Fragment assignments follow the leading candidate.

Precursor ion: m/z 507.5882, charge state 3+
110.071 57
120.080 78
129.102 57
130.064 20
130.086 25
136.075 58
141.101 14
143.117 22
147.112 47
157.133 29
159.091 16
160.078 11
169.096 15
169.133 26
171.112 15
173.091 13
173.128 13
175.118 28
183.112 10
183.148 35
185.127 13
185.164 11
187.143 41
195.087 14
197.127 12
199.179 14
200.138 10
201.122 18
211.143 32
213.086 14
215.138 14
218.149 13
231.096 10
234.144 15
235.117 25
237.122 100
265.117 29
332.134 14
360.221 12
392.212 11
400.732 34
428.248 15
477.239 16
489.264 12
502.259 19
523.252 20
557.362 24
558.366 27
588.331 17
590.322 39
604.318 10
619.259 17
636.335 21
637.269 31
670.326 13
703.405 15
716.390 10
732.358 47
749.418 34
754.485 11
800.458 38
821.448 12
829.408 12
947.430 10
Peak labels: imm(H) (110.071), y1-18 (129.102), y1-17 (130.086), y1 (147.112), imm(W) (159.091), y2-18 (200.138), y2-17 (201.122), y2 (218.149), b2 (235.117), b3-18 (332.134), y4 (360.221), y5 (489.264), y6 (588.331), b5-18 (619.259), b5 (637.269), y7 (716.390)
Hits:
#1 HPDWTPAQVEAAAK, firm, 99%
Modified residues: none
Chemical formula: C68H101N19O21
Calculated monoisotopic mass: 1519.7419 Da
Share of listed intensity explained: 25%
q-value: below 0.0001
Source protein: Hyaluronidase (HYAL1, A0A671WAY3)
Location: 162-175
Organism: Sparus aurata
Residues whose order the peaks leave open: H1-P2, D3-T5, P6-A7
Probably co-isolated: TYLIMGTSK [z=2] - y2 (234.144), b2 (265.117), y4 (392.212), y5 (523.252), y6 (636.335), y7 (749.418)

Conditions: The sample originates from Sparus aurata. Sample conditions: material: skin mucus; treatment: hypoxia. Digestion was done with trypsin. Note that the instrument was Q Exactive.